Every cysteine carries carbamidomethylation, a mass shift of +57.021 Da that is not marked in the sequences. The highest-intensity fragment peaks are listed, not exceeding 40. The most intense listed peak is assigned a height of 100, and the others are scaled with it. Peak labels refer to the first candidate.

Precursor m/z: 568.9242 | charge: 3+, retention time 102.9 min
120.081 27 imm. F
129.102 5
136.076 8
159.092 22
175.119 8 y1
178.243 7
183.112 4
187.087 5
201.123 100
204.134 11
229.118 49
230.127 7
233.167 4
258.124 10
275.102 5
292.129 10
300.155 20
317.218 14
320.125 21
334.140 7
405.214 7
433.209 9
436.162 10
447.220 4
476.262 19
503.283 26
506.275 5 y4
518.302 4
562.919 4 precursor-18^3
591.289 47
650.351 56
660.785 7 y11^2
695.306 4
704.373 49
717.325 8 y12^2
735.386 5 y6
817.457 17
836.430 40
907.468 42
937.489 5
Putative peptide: DGVIADFDVTQSMLR and a calcium ion in place of two protons (+37.947 Da), position not fixed by the fragments - 40%
Measured neutral mass: 1703.751 Da

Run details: The sample under study is from Moorella thermoacetica ATCC 39073. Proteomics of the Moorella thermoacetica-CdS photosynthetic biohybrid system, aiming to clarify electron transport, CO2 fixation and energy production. Recorded for this sample: strain: ATCC 39073. Digestion of the proteins employed trypsin. Mass spectrometer: Orbitrap Fusion Lumos. Fragmentation method: HCD.